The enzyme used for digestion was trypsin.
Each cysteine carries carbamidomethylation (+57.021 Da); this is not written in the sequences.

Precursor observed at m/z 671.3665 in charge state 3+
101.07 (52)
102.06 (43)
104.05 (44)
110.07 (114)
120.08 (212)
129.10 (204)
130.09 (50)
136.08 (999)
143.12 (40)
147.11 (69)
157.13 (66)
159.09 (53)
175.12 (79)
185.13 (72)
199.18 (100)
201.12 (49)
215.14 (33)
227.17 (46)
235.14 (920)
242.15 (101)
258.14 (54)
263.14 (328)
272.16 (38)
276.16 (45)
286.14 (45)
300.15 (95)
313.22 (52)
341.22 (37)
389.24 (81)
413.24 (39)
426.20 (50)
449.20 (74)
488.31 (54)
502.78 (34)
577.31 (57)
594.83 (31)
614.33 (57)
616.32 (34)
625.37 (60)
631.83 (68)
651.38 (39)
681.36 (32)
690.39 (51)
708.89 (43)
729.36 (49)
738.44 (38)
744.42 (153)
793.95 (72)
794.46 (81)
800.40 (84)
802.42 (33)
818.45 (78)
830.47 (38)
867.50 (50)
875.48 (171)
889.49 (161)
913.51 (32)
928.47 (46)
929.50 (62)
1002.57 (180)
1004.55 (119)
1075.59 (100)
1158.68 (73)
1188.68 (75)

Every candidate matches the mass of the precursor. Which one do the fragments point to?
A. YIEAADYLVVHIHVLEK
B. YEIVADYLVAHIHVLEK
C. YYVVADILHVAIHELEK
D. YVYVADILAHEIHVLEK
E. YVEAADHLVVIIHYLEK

Option D: YVYVADILAHEIHVLEK. Matched b and y fragment ions: 6 for A, 7 for B, 11 for C, 19 for D and 5 for E.

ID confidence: secure, 99%
Peak assignments: 136.08 is Y immonium, 235.14 is a2, 263.14 is b2, 129.10 is y1-H2O, 875.48 is y15(2+), 744.42 is y13(2+), 1004.55 is y8, 110.07 is H immonium, 1075.59 is y9, 199.18 is int(IL-CO), 300.15 is int(ADI), 389.24 is y3, 794.46 is y14(2+) isotope, 1188.68 is y10, 449.20 is int(YVAD), 185.13 is int(LA), 793.95 is y14(2+), 147.11 is y1, 157.13 is int(LA-CO), 625.37 is y5, 488.31 is y4, 258.14 is y2-H2O, 130.09 is y1-NH3, 867.50 is y7, 426.20 is b3, 227.17 is int(IL), 276.16 is y2, 286.14 is int(VAD), 708.89 is y12(2+), 102.06 is E immonium, 413.24 is int(ADIL), 651.38 is y11(2+), 738.44 is y6, 502.78 is y8(2+), 594.83 is y10(2+)